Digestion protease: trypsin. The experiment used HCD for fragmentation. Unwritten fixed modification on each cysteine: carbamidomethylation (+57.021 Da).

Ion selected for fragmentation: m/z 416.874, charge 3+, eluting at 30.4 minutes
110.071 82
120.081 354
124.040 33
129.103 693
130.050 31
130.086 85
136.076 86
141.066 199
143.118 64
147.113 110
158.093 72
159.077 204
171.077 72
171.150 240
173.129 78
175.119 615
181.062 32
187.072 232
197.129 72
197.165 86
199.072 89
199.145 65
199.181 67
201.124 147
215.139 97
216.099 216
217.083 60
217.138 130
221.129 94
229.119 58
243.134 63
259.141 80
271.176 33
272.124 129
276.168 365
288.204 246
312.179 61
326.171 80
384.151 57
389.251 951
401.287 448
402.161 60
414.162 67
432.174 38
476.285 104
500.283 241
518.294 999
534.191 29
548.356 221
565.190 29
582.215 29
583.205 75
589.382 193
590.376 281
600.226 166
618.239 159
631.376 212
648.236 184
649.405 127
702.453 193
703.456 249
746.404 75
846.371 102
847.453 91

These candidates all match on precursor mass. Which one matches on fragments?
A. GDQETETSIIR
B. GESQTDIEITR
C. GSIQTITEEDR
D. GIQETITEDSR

B - GESQTDIEITR. The matched b and y ions number 3 for A, 10 for B, 1 for C and 1 for D.

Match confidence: very high
Assignments: 158.093 = y1-NH3, 159.077 = a2, 175.119 = y1, 187.072 = b2, 197.129 = internal-IT-H2O, 199.072 = internal-ES-H2O, 201.124 = internal-DI-CO, 215.139 = internal-IT, 216.099 = internal-SQ, 217.083 = internal-ES, 229.119 = internal-DI, 243.134 = internal-IE, 259.141 = y2-NH3, 276.168 = y2, 384.151 = b4-H2O, 389.251 = y3, 402.161 = b4, 432.174 = internal-SQTD, 500.283 = y4-H2O, 518.294 = y4, 600.226 = b6-H2O, 618.239 = b6, 631.376 = y5, 746.404 = y6, 847.453 = y7